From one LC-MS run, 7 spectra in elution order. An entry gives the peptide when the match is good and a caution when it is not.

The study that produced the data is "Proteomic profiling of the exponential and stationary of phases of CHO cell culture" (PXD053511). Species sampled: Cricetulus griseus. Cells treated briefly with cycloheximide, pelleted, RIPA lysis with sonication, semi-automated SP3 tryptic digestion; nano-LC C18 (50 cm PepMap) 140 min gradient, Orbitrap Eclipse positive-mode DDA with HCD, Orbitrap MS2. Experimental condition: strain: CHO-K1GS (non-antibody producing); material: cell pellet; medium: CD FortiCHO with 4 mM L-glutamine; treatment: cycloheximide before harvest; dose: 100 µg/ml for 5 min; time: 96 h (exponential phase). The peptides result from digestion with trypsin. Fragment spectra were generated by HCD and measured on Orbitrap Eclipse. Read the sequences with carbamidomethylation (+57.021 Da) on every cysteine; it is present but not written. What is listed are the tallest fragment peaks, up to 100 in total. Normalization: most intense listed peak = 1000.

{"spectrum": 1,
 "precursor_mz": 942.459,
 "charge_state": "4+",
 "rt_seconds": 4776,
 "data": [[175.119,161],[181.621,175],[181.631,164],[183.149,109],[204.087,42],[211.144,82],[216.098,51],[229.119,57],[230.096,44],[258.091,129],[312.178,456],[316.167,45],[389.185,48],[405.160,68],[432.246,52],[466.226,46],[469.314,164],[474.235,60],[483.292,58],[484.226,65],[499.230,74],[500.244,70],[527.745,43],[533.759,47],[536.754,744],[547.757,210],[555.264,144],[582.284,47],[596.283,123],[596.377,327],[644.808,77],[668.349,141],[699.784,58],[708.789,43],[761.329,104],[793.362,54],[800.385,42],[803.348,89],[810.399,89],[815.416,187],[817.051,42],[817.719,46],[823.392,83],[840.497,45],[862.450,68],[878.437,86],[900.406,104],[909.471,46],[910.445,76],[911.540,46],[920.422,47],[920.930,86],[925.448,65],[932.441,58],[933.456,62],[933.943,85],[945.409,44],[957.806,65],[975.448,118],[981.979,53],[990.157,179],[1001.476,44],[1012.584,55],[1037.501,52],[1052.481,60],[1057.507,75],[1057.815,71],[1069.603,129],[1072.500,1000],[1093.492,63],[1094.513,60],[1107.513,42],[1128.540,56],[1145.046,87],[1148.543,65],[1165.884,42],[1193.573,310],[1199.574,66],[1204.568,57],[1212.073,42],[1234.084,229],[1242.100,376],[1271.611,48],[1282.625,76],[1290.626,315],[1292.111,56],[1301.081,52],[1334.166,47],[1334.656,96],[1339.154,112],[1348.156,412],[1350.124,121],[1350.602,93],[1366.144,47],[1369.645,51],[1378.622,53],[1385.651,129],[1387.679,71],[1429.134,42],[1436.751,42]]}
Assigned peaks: 175.119 (y1); 312.178 (y2); 484.226 (y4); 555.264 (y5); 668.349 (y6); 815.416 (y7); 975.448 (y8); 1072.500 (y9); 536.754 (y9²⁺); 500.244 (y13³⁺); 1301.081 (y22²⁺); 1057.815 (y28³⁺); 483.292 (b5); 596.377 (b6); 840.497 (b8); 911.540 (b9); 1012.584 (b10); 1069.603 (b11); 1199.574 (b22²⁺); 1348.156 (b25²⁺); 527.745 (y9-H2O²⁺); 1234.084 (b23-H2O²⁺); 1339.154 (b25-H2O²⁺); 1387.679 (b26-H2O²⁺); 183.149 (internal-PL-CO); 211.144 (internal-PL); 230.096 (internal-PC-CO); 258.091 (internal-PC); 316.167 (internal-PFA); 405.160 (internal-PCF); 474.235 (internal-PFATG)
Candidate: SGKPLLPFATGPPTECTRDENESPIPCFLAGDHR, 99%
Mods: only the fixed ones
Elemental formula: C163H252N46O53S2
Theoretical neutral mass: 3765.7879 Da
Cleavages seen: 17 of 33
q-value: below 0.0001
Order not shown by the fragments: S1-L5, P7-F8, P13-N21, S23-I25, G31-D32
Further peaks fit a co-eluting peptide: YGPQYGHPPPPPPPPDYGPHADSPVLMVYGLDQSK, charge 4, m/z 943.46; its peaks: 803.348 (b7); 810.399 (y7); 900.406 (b8); 909.471 (y8); 1094.513 (b10); 1436.751 (y13)

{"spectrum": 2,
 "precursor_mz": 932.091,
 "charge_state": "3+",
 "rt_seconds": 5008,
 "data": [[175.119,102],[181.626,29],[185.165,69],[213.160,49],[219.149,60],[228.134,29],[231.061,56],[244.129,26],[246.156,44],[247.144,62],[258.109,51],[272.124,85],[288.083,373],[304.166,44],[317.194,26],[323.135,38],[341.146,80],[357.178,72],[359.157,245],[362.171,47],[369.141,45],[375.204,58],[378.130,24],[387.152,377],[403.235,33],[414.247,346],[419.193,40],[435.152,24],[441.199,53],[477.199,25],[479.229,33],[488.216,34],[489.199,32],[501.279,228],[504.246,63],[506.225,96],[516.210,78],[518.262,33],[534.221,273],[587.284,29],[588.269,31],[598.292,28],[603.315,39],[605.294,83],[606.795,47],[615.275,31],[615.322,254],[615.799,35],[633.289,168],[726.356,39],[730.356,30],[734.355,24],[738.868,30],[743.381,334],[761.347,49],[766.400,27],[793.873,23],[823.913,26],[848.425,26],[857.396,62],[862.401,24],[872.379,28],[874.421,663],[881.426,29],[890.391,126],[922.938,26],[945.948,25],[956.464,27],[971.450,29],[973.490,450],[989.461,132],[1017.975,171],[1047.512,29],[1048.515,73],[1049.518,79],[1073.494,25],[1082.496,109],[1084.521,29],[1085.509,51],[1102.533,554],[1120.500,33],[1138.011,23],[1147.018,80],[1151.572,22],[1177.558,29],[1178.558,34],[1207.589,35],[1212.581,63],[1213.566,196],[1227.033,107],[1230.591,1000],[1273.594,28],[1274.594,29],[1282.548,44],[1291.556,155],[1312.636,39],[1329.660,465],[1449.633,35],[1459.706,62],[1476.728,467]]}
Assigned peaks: 175.119 (y1); 766.400 (y13²⁺); 823.913 (y14²⁺); 881.426 (y15²⁺); 945.948 (y16²⁺); 989.461 (y17²⁺); 1017.975 (y18²⁺); 1082.496 (y19²⁺); 1147.018 (y20²⁺); 1227.033 (y21²⁺); 1291.556 (y22²⁺); 213.160 (b2); 1073.494 (y19-H2O²⁺); 1138.011 (y20-H2O²⁺); 1282.548 (y22-H2O²⁺); 185.165 (a2)
Candidate: IVECEEGSEDDESLREMVELAAQR, 90%
Mods: only the fixed ones
Elemental formula: C112H184N32O47S2
Theoretical neutral mass: 2793.2433 Da
Cleavages seen: 11 of 23
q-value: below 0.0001
Order not shown by the fragments: I1-V2, E12-Q23
Further peaks fit a co-eluting peptide: DDGVFVQEVMQNSPAAR, charge 2, m/z 931.94; its peaks: 231.061 (b2); 246.156 (y2); 288.083 (b3); 317.194 (y3); 387.152 (b4); 414.247 (y4); 501.279 (y5); 534.221 (b5); 615.322 (y6); 633.289 (b6); 743.381 (y7); 761.347 (b7); 874.421 (y8); 890.391 (b8); 973.490 (y9); 1102.533 (y10); 1120.500 (b10); 1230.591 (y11); 1329.660 (y12); 1449.633 (b13); 1476.728 (y13)

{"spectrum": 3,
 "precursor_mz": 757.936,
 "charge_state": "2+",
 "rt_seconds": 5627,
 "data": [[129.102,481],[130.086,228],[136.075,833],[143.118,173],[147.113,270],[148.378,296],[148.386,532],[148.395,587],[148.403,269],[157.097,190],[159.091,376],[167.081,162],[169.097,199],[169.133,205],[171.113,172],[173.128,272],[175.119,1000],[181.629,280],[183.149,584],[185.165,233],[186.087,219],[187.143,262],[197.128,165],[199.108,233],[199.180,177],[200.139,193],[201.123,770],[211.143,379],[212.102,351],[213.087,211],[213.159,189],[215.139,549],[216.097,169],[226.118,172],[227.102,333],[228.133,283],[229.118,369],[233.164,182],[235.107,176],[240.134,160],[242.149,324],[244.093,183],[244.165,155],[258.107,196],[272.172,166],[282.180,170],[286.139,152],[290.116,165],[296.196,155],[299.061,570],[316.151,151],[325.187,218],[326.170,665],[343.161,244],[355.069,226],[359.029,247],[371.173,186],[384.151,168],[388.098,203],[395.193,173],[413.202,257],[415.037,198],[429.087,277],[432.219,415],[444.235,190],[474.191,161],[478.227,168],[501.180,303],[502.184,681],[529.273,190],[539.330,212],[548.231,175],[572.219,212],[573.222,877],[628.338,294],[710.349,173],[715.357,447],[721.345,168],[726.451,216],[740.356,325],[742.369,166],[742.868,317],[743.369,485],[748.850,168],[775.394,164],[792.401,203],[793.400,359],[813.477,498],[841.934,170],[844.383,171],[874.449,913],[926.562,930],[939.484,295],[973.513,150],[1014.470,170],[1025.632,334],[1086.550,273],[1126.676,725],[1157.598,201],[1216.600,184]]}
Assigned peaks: 175.119 (y1); 726.451 (y6); 813.477 (y7); 926.562 (y8); 1025.632 (y9); 1126.676 (y10); 290.116 (b3); 371.173 (b4-H2O)
Candidate: MGTVTVISPLELVR, 90%
Mods: none
Elemental formula: C67H119N17O20S
Theoretical neutral mass: 1513.8538 Da
Cleavages seen: 7 of 13
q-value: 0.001
Order not shown by the fragments: M1-T3, P9-V13

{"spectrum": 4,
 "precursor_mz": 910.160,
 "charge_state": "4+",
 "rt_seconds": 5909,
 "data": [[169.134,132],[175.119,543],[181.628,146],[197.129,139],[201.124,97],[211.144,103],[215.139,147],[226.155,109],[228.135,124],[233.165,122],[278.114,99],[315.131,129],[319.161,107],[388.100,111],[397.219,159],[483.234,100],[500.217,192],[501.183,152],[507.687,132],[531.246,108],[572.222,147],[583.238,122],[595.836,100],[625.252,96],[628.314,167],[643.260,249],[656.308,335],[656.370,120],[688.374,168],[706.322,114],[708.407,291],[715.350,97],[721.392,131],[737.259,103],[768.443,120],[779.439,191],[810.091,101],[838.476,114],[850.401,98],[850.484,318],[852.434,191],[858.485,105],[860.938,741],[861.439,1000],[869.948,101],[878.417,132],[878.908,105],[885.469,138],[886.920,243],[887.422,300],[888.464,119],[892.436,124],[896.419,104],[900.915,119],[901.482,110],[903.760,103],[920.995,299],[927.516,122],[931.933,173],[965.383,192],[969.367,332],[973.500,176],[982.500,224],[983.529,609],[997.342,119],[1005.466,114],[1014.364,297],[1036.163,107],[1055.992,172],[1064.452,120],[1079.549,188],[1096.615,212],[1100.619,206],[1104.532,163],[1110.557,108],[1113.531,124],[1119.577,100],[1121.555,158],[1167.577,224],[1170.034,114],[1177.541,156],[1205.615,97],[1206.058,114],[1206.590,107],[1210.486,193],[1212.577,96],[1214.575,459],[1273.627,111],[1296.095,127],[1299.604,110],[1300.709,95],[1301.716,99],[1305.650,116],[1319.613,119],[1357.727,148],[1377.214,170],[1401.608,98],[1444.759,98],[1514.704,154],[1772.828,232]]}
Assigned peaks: 721.392 (y7); 982.500 (y10); 1110.557 (y11); 1273.627 (y12); 1772.828 (y17); 886.920 (y17²⁺); 1214.575 (y24²⁺); 737.259 (b6); 1014.364 (b8); 1210.486 (b10); 201.124 (y2-NH3); 628.314 (y12-H2O²⁺); 1206.058 (y24-NH3²⁺); 997.342 (b8-NH3); 887.422 (y17²⁺ 13C)
Candidate: CWSSDTYNPVPGVMDGVPSSNNYQGGFGTTLMAK, 60% / another sequence or form, 40%

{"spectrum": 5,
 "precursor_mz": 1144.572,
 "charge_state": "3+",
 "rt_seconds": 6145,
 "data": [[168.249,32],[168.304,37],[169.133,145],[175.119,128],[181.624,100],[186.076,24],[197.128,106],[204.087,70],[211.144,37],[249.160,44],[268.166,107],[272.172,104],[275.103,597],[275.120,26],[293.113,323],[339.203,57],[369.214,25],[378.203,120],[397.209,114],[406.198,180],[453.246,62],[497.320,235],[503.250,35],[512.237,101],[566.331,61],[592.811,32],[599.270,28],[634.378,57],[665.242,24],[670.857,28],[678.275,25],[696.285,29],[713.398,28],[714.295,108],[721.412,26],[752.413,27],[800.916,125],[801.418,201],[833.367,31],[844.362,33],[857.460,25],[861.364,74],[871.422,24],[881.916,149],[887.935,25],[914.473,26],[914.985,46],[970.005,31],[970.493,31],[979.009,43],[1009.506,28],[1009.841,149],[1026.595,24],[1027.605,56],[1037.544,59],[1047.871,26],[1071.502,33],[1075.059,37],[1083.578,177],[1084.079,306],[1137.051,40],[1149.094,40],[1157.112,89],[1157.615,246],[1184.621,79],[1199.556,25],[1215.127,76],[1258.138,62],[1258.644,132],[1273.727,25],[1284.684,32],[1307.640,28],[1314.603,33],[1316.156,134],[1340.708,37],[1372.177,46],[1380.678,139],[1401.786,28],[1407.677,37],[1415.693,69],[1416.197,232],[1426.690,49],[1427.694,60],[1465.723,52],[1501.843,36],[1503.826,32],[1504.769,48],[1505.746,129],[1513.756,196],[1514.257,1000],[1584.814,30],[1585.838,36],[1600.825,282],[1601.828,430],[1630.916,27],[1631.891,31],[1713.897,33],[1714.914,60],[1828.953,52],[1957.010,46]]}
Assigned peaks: 175.119 (y1); 272.172 (y2); 497.320 (y4); 249.160 (y4²⁺); 634.378 (y5); 721.412 (y6); 1037.544 (y9); 1184.621 (y10); 592.811 (y10²⁺); 1340.708 (y12); 670.857 (y12²⁺); 1600.825 (y14); 800.916 (y14²⁺); 1713.897 (y15); 857.460 (y15²⁺); 914.473 (y16²⁺); 1083.578 (y19²⁺); 1157.112 (y20²⁺); 1258.138 (y22²⁺); 1415.693 (y25²⁺); 1513.756 (y27²⁺); 1009.506 (y27³⁺); 293.113 (b2); 406.198 (b3); 503.250 (b4); 970.005 (y17-NH3²⁺); 1075.059 (y19-NH3²⁺); 275.103 (b2-H2O); 378.203 (a3); 268.166 (internal-PVA); 339.203 (internal-PIQ); 397.209 (internal-PVAE); 453.246 (internal-PIQN); 512.237 (internal-PVAED); 566.331 (internal-PIQNL); 599.270 (internal-PVAEDS); 801.418 (y14²⁺ 13C); 1084.079 (y19²⁺ 13C); 1258.644 (y22²⁺ 13C); 1601.828 (y14 13C); 1714.914 (y15 13C)
Candidate: [+42.0106]-SYIPVAEDSDFPIQNLPYGVFSTQSHPKPR, 99%
Mods: acetylation on the N-terminus
Elemental formula: C157H231N39O48
Theoretical neutral mass: 3430.6834 Da
Cleavages seen: 18 of 29
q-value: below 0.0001
Order not shown by the fragments: S1-Y2, A6-D8, S9-D10, P12-Q14, P17-Y18, G19-V20, S22-Q24, P27-K28

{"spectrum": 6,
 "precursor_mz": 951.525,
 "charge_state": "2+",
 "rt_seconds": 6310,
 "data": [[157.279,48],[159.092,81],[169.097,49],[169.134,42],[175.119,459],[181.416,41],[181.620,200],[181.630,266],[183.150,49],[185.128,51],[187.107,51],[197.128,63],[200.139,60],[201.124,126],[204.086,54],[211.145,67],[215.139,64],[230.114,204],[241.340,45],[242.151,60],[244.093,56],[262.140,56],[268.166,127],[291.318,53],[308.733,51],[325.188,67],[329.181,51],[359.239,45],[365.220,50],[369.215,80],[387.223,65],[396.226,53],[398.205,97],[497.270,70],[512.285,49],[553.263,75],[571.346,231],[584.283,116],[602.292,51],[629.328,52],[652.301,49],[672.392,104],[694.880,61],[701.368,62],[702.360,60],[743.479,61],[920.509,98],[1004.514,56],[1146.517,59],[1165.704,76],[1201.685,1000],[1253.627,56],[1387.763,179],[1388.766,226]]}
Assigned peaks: 262.140 (y2); 571.346 (y5); 672.392 (y6); 920.509 (y8); 1201.685 (y11); 1387.763 (y12); 187.107 (b2); 387.223 (b4); 701.368 (b6); 169.097 (b2-H2O); 268.166 (b3-H2O); 369.215 (b4-H2O); 497.270 (b5-H2O); 329.181 (internal-VTQ); 159.092 (imm W); 1388.766 (y12 13C)
Candidate: VSVTQWPALTFTPLVDK, 99%
Mods: none
Elemental formula: C90H140N20O25
Theoretical neutral mass: 1901.0299 Da
Cleavages seen: 8 of 16
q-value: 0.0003
Order not shown by the fragments: V1-S2, V3-T4, P7-L9, T10-F11, P13-V15, D16-K17

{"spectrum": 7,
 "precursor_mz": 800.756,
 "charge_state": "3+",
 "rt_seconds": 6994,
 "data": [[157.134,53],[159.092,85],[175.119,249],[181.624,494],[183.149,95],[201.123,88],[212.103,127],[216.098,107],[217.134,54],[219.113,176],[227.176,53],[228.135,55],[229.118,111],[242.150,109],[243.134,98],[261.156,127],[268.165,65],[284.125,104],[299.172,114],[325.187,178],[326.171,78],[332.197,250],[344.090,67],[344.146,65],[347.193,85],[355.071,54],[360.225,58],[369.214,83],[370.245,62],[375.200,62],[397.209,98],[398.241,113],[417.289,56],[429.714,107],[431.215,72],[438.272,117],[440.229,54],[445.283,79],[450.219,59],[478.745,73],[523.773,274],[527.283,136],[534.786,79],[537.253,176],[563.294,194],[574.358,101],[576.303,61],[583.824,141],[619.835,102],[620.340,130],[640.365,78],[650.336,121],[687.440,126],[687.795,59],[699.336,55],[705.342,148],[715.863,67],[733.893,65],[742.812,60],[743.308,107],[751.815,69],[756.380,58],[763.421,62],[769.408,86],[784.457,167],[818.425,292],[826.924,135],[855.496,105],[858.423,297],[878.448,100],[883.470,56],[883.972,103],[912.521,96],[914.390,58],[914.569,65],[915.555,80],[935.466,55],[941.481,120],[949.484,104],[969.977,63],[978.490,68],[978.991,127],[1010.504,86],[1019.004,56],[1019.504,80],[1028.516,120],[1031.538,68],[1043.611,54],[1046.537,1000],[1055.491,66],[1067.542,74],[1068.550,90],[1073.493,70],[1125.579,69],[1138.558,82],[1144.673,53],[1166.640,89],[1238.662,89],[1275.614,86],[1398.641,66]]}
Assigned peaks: 576.303 (y5); 705.342 (y6); 818.425 (y7); 1031.538 (y9); 1275.614 (y11); 978.490 (y17²⁺); 219.113 (b2); 332.197 (b3); 445.283 (b4); 969.977 (y17-NH3²⁺); 417.289 (a4); 159.092 (imm W); 978.991 (y17²⁺ 13C)
Candidate: FALLPVGWLQDENVLEEATQK, 90%
Mods: none
Elemental formula: C110H170N26O34
Theoretical neutral mass: 2399.2373 Da
Cleavages seen: 8 of 20
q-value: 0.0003
Order not shown by the fragments: F1-A2, P5-Q10, D11-E12, N13-V14, E17-K21